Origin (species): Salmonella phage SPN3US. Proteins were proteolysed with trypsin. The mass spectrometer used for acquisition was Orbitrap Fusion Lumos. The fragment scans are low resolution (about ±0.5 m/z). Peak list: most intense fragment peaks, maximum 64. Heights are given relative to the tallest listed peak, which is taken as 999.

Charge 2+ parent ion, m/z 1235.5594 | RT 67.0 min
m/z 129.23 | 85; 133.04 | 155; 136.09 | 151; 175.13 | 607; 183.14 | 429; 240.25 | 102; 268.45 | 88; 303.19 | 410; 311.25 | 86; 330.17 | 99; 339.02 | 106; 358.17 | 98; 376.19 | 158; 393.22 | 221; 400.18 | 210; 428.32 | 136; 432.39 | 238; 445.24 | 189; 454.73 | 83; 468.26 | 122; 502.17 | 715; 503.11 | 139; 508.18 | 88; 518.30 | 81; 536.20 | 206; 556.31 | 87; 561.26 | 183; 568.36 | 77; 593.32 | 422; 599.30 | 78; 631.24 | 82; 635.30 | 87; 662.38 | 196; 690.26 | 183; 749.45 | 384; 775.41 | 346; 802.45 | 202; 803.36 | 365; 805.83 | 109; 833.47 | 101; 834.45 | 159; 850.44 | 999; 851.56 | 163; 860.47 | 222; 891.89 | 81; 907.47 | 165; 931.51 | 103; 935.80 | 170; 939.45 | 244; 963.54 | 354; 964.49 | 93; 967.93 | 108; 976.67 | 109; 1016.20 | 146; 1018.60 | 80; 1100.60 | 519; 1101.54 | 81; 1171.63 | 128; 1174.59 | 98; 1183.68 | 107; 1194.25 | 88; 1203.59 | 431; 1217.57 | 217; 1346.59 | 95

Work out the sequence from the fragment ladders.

Charge 2+ and m/z 1235.5594 put the neutral mass of the precursor at 2469.104 Da.

y series, C-terminal residue first, counted from water plus a proton (19.018):
y1 175.13: +156.11 = R
y2 303.19: +128.06 = K/Q
y3 432.39: +129.20 = E
y4 561.26: +128.87 = E
y5 662.38: +101.12 = T
y6 749.45: +87.07 = S
y7 850.44: +100.99 = T
y8 963.54: +113.10 = L/I
y9 1100.60: +137.06 = H
From the final y ion to the full peptide (MH+): 1369.51 = an unread stretch

b ions in order from the N-terminus, measured from a proton (1.007):
b 376.19: +375.18 = an unread stretch
b 536.20: +160.01 = C(+57.02)
b 593.32: +57.12 = G
b 690.26: +96.94 = P
b 803.36: +113.10 = L/I
b 860.47: +57.11 = G
b 931.51: +71.04 = A

Across the two ladders, b 931.51 to the complement of y 1100.60: 439.01 = an unread stretch

Result: <gap 375.18>C(+57.02)GPLGA<gap 439.01>HLTSTEE(K/Q)R, incomplete where a mass is shown. L = Leu or Ile.

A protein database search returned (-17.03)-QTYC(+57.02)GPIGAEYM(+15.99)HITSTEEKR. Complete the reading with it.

(-17.03)-QTY weighs 375.143, for the gap of 375.18.
EYM(+15.99) weighs 439.141, for the gap of 439.01.
The peptide's calculated mass is 2469.094 Da.

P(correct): 99%
Labelled peaks: 136.09 (immonium Y); 175.13 (y1); 303.19 (y2); 358.17 (b3-H2O); 376.19 (b3); 432.39 (y3); 508.18 (a4); 536.20 (b4); 561.26 (y4); 593.32 (b5); 662.38 (y5); 690.26 (b6); 749.45 (y6); 775.41 (a7); 803.36 (b7); 805.83 (y13 2+); 833.47 (y7-NH3); 834.45 (y14 2+); 850.44 (y7); 851.56 (y7 isotope); 860.47 (b8); 931.51 (b9); 939.45 (y16 2+); 963.54 (y8); 964.49 (y8 isotope); 967.93 (y17 2+); 1100.60 (y9); 1101.54 (y9 isotope)